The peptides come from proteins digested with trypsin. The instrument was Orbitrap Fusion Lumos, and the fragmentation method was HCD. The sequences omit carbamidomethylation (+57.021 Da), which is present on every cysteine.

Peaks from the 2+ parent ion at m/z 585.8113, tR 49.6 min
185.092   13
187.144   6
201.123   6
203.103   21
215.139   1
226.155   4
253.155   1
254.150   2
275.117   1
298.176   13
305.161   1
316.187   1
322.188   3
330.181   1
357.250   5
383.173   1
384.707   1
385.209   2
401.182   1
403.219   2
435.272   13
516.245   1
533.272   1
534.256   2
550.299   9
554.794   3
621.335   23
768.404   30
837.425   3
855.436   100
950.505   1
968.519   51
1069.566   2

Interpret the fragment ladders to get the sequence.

The neutral mass is 1169.608 Da for the 2+ precursor at m/z 585.8113.

In the y series, reading runs from the C-terminus and begins at water plus a proton (19.018):
y2 322.188: +303.170 = a gap that could be F + R
y3 435.272: +113.084 = L/I
y4 550.299: +115.027 = D
y6 768.404: +218.105 = a gap that could be A + F
y7 855.436: +87.032 = S
y8 968.519: +113.083 = L/I
y9 1069.566: +101.047 = T
Interval from the last y ion to the full peptide (MH+): 101.05 = T

b series (read from the N-terminus; start 1.007, a proton):
b2 203.103: +202.096 = a gap that could be A + M, or T + T
b3 316.187: +113.084 = L/I
b4 403.219: +87.032 = S

Partial sequence: TTLS[218.105 Da]DL[303.170 Da]. L is written for L/I.

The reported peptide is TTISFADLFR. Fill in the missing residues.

FA weighs 218.106, for the gap of 218.105.
FR weighs 303.170, for the gap of 303.170.
Calculated mass 1169.608 Da; observed 1169.608 Da.

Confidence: 0.99
Peaks accounted for: y7 855.436 | y8 968.519 | y6 768.404 | b2 203.103 | y3 435.272 | b2-H2O 185.092 | b3-H2O 298.176 | y4 550.299 | int. IS 201.123 | int. TI-CO 187.144 | y7-H2O 837.425 | y2 322.188 | b4-H2O 385.209 | y9 1069.566 | b4 403.219 | y8-H2O 950.505 | y2-NH3 305.161 | b3 316.187 | int. TI 215.139 | y4-NH3 533.272 | y6 2+ 384.707